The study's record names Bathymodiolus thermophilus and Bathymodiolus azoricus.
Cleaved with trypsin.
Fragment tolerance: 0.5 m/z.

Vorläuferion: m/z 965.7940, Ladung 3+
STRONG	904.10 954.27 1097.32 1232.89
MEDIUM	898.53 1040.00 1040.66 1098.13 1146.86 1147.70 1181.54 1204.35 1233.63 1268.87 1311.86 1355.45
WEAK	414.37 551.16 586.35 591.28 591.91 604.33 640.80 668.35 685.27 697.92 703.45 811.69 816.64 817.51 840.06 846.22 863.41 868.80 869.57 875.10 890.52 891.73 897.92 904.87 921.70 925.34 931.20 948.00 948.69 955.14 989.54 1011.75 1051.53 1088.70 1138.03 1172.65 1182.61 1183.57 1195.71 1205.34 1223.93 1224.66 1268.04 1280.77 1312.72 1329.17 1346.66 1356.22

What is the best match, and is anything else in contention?
SVSSAGDVNGDGLDDLIVGAYHAESYVGK (0.99)

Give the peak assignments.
[(604.33, "b7"), (685.27, "b8-H2O"), (703.45, "b8"), (811.69, "y15²⁺"), (875.10, "y26³⁺"), (890.52, "y8"), (904.10, "y27³⁺"), (954.27, "y18²⁺"), (989.54, "b11"), (1011.75, "y19²⁺"), (1040.00, "y20²⁺"), (1097.32, "y21²⁺"), (1146.86, "y22²⁺"), (1181.54, "y11"), (1182.61, "y11 isotope"), (1204.35, "y23²⁺"), (1232.89, "y24²⁺"), (1268.04, "y25²⁺"), (1280.77, "y12"), (1311.86, "y26²⁺"), (1355.45, "y27²⁺")]

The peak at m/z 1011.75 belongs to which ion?
The ion y19²⁺ gives the peak at m/z 1011.75; it corresponds to the last 19 residues (DGLDDLIVGAYHAESYVGK), charge 2+.

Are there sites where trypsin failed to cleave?
It has none.

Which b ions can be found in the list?
b7, b8 and b11.